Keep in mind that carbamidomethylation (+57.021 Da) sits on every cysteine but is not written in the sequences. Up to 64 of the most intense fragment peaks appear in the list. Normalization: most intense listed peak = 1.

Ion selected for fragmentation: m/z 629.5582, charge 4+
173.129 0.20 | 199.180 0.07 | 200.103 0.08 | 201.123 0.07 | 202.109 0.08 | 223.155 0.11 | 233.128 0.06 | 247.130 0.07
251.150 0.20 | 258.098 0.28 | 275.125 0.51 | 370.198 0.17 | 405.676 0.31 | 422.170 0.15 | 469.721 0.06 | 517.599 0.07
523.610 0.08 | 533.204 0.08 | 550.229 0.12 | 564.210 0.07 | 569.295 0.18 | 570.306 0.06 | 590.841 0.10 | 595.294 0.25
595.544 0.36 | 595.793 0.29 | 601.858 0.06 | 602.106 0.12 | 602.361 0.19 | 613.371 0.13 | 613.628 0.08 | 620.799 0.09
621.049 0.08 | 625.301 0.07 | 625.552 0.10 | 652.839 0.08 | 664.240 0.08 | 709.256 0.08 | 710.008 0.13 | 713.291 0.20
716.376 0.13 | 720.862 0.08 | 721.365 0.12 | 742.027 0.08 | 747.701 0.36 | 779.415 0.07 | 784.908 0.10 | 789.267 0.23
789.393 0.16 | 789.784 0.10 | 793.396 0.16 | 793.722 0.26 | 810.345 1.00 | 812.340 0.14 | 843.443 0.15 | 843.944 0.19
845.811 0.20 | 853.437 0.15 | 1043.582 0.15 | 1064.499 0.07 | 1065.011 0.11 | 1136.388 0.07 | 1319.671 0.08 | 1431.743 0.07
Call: HHLIEHMRLHSGEKPYQCDK
P(correct): 0.99
Competing matches: none
PTMs: only the fixed ones; Molecular formula: C108H167N35O31S2; Intensity explained: 52%; Precursor neutral mass: 2514.204 Da
Peak annotations: a(2) (247.130); b(4)^2 (251.150); b(2) (275.125); b(3)-H2O (370.198); y(6)^2 (405.676); y(3) (422.170); y(7)^2 (469.721); y(4)-NH3 (533.204); y(4) (550.229); b(14)^3 (569.295); y(19)^4 (595.294); y(19)^4 isotope (595.544); y(19)^4 2nd isotope (595.793); precursor-NH3^4 (625.301); precursor-NH3^4 isotope (625.552); b(10)^2 (652.839); internal PYQCD (664.240); y(17)^3 (710.008); y(5) (713.291); y(18)^3 (747.701); b(13)^2 (789.393); y(6) (810.345); b(14)^2 (853.437); y(17)^2 (1064.499)

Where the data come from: Sample species: Homo sapiens. Enzyme used for proteolysis: trypsin. Fragmented by HCD.